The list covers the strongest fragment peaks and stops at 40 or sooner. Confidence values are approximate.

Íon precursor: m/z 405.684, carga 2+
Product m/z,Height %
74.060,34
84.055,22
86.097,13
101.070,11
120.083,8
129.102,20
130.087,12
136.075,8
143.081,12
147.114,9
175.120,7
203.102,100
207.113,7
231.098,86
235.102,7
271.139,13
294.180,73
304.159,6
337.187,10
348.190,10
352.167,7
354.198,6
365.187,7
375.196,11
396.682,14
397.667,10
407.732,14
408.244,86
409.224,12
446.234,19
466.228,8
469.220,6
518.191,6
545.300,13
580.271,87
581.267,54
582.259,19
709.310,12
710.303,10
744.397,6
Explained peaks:
147.114,y(1)
294.180,y(2)
466.228,y(4)
580.271,y(5)
709.310,y(6)
231.098,b(2)
129.102,y(1)-H2O
130.087,y(1)-NH3
74.060,a(1)
203.102,a(2)
396.682,precursor-H2O^2
120.083,imm(F)
Putative peptide: TENGDFK - 0.99
Modified residues: none; Chemical formula: C34H51N9O14; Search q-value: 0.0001; From protein: Competence protein ComEA helix-hairpin-helix repeat protein (MEALZ_0383, G4SXM8); Location: 50-56; Species: Methylotuvimicrobium alcaliphilum; Measured neutral mass: 809.353 Da

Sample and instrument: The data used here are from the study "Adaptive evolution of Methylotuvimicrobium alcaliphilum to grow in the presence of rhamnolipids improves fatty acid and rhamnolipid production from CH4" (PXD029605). The sample was obtained from Methylotuvimicrobium alcaliphilum 20Z. The sample: material: cells; medium: Pi medium with methane. Digestion of the proteins employed trypsin. The data come from 6550 iFunnel Q-TOF LC/MS.